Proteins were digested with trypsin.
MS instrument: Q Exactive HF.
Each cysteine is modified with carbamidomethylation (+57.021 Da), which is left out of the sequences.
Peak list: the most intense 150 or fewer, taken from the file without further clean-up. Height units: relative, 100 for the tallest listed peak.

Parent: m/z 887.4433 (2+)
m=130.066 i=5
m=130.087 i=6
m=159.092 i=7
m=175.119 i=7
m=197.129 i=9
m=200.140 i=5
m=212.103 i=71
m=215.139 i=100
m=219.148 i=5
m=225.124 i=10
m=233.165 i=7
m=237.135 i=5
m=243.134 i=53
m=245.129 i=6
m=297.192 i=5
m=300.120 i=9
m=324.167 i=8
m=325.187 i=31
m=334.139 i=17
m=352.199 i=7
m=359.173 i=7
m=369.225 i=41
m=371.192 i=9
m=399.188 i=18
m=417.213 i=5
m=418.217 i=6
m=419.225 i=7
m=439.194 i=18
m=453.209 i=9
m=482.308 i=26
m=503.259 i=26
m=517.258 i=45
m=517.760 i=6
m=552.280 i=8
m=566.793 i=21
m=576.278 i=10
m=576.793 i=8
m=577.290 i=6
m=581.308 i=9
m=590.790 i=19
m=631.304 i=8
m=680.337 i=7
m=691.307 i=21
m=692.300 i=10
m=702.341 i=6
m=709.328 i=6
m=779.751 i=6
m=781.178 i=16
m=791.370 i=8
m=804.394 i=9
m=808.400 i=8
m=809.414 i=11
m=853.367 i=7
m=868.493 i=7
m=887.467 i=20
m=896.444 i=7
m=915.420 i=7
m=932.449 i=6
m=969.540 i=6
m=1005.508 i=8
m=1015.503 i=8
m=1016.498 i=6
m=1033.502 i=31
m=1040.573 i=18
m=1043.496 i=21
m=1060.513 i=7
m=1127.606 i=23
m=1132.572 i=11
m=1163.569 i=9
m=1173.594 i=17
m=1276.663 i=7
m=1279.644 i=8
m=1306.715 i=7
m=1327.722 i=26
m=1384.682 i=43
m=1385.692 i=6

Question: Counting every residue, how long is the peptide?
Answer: 15 residues.

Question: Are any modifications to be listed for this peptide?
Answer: Nope.

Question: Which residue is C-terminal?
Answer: The residue is serine (S).

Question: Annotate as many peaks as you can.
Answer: y5 = 576.278, y6 = 691.307, y7 = 804.394, y8 = 932.449, y9 = 1060.513, y10 = 1173.594, y12 = 1384.682, b2 = 243.134, y8-NH3 = 915.420, y9-NH3 = 1043.496, b2-H2O = 225.124, a2 = 215.139, int SHV = 324.167, int PNI = 325.187, int FPN = 359.173, int DSHV = 439.194, int IDSH = 453.209, int PNIQQ = 581.308, y12 isotope = 1385.692

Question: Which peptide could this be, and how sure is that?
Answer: EIFPNIQQIDSHVFS (99%)

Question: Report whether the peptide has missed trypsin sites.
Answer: Zero.

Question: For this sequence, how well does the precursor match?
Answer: The computed m/z is 887.4440; the error is therefore -0.7 ppm.